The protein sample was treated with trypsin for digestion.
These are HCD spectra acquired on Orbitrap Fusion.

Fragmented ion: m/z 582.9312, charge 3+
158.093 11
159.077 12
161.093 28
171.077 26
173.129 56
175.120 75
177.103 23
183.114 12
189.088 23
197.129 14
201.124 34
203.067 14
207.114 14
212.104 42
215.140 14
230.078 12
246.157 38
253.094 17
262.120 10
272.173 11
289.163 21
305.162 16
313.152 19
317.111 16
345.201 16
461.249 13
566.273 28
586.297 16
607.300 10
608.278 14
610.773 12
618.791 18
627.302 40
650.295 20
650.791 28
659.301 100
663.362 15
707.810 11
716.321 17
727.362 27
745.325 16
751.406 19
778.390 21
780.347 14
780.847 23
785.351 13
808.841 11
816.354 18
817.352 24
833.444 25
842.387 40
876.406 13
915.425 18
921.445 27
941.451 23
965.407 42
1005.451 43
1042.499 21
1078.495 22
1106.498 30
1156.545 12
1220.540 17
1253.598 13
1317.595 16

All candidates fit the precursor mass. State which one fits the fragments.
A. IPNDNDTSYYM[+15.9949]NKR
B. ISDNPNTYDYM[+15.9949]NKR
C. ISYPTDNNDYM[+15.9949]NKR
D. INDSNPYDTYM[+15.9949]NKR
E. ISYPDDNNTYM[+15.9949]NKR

Result: B, ISDNPNTYDYM[+15.9949]NKR.

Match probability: 99%
Fragment assignments: 659.301 is y10++, 175.120 is y1+, 173.129 is a2+, 1005.451 is y7+, 627.302 is y10-CH4SO++, 842.387 is y6+, 201.124 is b2+, 1106.498 is y8+, 650.791 is y10-NH3++, 727.362 is y5+, 817.352 is y13++, 941.451 is y7-CH4SO+, 1042.499 is y8-CH4SO+, 778.390 is y6-CH4SO+, 650.295 is y10-H2O++, 313.152 is int. PNT, 1220.540 is y9+, 716.321 is y11++, 1317.595 is y10+, 317.111 is int. SDN, 663.362 is y5-CH4SO+, 785.351 is y13-CH4SO++, 1253.598 is y10-CH4SO+, 183.114 is b2-H2O+, 1156.545 is y9-CH4SO+, 610.773 is y9++, 707.810 is y11-NH3++, 158.093 is y1-NH3+, 808.841 is y13-NH3++